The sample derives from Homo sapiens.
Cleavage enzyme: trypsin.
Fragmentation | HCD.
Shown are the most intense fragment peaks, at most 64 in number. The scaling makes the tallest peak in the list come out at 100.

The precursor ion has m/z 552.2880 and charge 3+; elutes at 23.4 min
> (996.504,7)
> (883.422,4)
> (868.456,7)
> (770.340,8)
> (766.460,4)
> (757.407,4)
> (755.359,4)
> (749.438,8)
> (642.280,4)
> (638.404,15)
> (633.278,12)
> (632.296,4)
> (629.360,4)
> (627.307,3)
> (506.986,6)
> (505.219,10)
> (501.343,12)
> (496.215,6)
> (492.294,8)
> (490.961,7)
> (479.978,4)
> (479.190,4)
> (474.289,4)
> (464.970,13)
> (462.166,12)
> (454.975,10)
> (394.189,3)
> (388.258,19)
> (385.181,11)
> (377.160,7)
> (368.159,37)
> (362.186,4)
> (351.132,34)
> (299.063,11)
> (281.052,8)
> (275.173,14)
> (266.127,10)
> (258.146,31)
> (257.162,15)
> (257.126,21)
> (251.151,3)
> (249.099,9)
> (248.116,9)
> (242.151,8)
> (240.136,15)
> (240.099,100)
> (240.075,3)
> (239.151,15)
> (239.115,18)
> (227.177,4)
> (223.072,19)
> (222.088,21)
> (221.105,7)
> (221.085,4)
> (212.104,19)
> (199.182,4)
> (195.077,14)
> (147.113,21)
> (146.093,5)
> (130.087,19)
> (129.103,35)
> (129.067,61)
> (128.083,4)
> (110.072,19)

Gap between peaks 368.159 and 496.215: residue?
Observed difference: 128.056. Matching residue: glutamine (Q). Residue mass: 128.059.

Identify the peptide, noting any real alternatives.
(pyro)-QQQQQQHQHLLQK (high, 99%)

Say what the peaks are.
immonium H 110.072
y1-H2O 129.103
y1-NH3 130.087
y1 147.113
internal-LL-CO 199.182
a2 212.104
b2-H2O 222.088
b2-NH3 223.072
internal-LL 227.177
b2 240.099
internal-LQ 242.151
internal-HL 251.151
internal-QQ 257.126
y2-H2O 257.162
y2-NH3 258.146
internal-QH 266.127
y2 275.173
b3-NH3 351.132
b3 368.159
y3 388.258
b4-NH3 479.190
internal-QHLL 492.294
b4 496.215
y4 501.343
y5 638.404
y6-NH3 749.438
y6 766.460

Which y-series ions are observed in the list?
y1, y2, y3, y4, y5 and y6.

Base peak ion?
m/z 240.099: b2, the first 2 residues (QQ), charge 1+.